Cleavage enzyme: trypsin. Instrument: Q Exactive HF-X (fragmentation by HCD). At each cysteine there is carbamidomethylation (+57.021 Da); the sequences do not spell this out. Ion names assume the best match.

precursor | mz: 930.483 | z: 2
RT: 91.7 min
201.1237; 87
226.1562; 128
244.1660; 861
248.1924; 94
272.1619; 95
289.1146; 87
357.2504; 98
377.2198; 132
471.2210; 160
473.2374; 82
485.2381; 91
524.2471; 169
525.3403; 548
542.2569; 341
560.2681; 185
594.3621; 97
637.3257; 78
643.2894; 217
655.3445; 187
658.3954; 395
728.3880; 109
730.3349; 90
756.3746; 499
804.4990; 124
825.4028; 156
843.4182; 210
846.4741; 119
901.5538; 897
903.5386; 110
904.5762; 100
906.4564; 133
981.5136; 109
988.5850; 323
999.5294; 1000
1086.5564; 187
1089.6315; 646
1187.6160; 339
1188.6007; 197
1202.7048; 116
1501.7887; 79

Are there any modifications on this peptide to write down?
Yes, it carries phosphorylation on S14.

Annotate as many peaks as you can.
int LS: 201.1237
y2-H2O: 226.1562
y2: 244.1660
b3: 272.1619
int SSGG: 289.1146
y3: 357.2504
b6: 473.2374
y5: 525.3403
b7-H2O: 542.2569
b7: 560.2681
y6-H3PO4: 594.3621
int PPLS[Phospho]PA: 643.2894
b8-H2O: 655.3445
y8-H3PO4: 804.4990
b10-H2O: 843.4182
y9-H3PO4: 901.5538
y9-H2O: 981.5136
y10-H3PO4: 988.5850
y9: 999.5294
y10: 1086.5564
y11-H3PO4: 1089.6315
y11: 1187.6160
y12-H3PO4: 1202.7048

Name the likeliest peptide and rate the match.
ALSSGGSITSPPLS[Phospho]PALPK (almost certain)

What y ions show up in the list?
y2, y3, y5, y9, y10 and y11.